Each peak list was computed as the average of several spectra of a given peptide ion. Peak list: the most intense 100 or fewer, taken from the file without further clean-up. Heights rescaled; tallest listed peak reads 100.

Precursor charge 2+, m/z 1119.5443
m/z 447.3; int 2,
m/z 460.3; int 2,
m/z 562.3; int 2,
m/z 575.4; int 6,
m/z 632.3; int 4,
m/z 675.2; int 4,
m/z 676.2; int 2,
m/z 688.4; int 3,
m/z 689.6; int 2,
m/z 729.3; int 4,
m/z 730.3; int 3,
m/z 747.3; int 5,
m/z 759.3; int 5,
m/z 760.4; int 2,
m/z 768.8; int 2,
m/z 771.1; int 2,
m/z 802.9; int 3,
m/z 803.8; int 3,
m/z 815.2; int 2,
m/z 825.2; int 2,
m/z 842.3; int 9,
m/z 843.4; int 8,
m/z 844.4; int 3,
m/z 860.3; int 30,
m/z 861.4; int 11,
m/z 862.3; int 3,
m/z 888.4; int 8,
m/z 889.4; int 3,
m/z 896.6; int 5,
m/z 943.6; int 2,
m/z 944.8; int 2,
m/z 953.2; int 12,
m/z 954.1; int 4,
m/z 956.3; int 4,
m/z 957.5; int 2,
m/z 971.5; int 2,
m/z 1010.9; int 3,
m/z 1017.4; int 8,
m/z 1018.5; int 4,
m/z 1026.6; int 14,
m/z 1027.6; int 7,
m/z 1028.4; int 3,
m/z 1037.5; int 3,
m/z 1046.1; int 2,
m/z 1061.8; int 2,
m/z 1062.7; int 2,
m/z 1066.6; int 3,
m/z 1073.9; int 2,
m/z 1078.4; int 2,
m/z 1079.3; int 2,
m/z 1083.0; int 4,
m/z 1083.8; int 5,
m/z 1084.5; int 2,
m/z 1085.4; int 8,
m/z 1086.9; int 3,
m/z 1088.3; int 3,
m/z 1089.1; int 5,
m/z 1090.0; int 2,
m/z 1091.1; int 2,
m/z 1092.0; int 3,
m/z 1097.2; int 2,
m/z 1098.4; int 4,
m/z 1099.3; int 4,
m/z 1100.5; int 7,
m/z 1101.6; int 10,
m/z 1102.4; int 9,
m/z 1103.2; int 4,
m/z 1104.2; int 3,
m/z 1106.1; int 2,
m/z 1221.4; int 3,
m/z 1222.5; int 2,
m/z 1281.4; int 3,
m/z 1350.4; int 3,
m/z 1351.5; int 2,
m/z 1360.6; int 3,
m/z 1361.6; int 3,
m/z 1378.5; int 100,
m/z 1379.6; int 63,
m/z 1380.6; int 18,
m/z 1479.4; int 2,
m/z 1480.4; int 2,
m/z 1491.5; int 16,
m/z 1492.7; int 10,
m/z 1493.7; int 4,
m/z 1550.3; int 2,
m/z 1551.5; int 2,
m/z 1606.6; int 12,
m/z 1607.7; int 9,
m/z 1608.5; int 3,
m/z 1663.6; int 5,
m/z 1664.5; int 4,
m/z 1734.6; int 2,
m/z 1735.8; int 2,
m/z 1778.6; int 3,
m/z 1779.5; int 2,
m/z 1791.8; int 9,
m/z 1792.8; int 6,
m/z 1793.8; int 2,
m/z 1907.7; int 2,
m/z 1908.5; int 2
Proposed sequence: DAFLGQDLPYTEEALDEIAK
Estimated probability: 0.99
Also possible: none found
Modified residues: none
Formula: C100H152N22O36
Share of listed intensity explained: 67%
Backbone bonds with an ion: 15 of 19
From protein: Torsin-3A (Tor3a, Q5M936)
Matched peaks: 447.3 = b4, 460.3 = y4, 575.4 = y5, 632.3 = b6, 688.4 = y6, 729.3 = b7-H2O, 747.3 = b7, 759.3 = y7, 760.4 = y7 M+1, 842.3 = b8-H2O, 860.3 = b8, 861.4 = b8 M+1, 888.4 = y8, 889.4 = y8 M+1, 953.2 = y17++, 1017.4 = y9, 1018.5 = y9 M+1, 1026.6 = y18++, 1100.5 = y10-H2O, 1101.6 = y10-NH3, 1221.4 = b11, 1222.5 = b11 M+1, 1281.4 = y11, 1350.4 = b12, 1351.5 = b12 M+1, 1360.6 = y12-H2O, 1378.5 = y12, 1379.6 = y12 M+1, 1491.5 = y13, 1492.7 = y13 M+1, 1606.6 = y14, 1607.7 = y14 M+1, 1663.6 = b15, 1664.5 = b15 M+1, 1734.6 = y15, 1778.6 = b16, 1779.5 = b16 M+1, 1791.8 = y16, 1792.8 = y16 M+1, 1907.7 = b17, 1908.5 = b17 M+1

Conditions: Organism of origin: Rattus norvegicus. Precursor fragmentation: CID. Fragment m/z values are accurate only to about 0.5.